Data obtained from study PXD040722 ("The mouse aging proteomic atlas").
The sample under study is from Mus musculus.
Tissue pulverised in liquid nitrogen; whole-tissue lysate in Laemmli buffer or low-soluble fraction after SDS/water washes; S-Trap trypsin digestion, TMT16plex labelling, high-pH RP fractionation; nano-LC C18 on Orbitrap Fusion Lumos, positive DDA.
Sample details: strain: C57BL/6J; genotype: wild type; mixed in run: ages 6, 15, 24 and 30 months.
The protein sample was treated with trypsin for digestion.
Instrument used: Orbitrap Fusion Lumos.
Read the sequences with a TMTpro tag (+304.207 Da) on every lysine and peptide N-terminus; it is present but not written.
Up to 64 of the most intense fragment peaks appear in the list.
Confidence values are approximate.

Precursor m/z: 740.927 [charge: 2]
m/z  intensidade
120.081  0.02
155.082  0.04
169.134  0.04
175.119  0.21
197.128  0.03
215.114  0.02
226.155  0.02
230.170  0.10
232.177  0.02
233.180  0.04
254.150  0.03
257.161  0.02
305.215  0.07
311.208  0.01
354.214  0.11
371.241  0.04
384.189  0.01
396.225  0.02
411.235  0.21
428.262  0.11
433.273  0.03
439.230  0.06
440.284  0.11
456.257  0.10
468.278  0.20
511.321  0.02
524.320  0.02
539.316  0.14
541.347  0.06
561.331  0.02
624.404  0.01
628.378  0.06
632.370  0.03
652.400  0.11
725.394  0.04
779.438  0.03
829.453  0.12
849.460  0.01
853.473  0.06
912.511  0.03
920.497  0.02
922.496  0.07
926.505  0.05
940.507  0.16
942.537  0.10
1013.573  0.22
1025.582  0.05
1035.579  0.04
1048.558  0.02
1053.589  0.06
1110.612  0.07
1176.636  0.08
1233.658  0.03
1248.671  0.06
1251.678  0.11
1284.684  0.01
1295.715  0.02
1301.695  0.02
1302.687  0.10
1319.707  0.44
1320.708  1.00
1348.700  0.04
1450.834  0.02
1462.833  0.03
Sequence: YALSNSIGPVR, probability 99%
Bond coverage: 8 of 10; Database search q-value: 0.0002; Protein: Nidogen-1 (Nid1, P10493); Residues whose order the peaks leave open: S4-N5, P9-V10
Fragment annotation: 175.119 y1 +R; 371.241 y3 +PV; 428.262 y4 +G; 541.347 y5 +I; 628.378 y6 +S; 829.453 y8 +SN; 942.537 y9 +L; 1013.573 y10 +A; 468.278 b1 +Y; 539.316 b2 +A; 652.400 b3 +L; 853.473 b5 +SN; 940.507 b6 +S; 1053.589 b7 +I; 1110.612 b8 +G; 257.161 y2-NH3; 354.214 y3-NH3; 411.235 y4-NH3; 524.320 y5-NH3; 725.394 y7-NH3; 922.496 b6-H2O; 1035.579 b7-H2O; 440.284 a1; 511.321 a2; 624.404 a3; 912.511 a6; 155.082 GP internal; 169.134 PV-CO internal; 197.128 PV internal; 254.150 GPV internal; 305.215 tag ion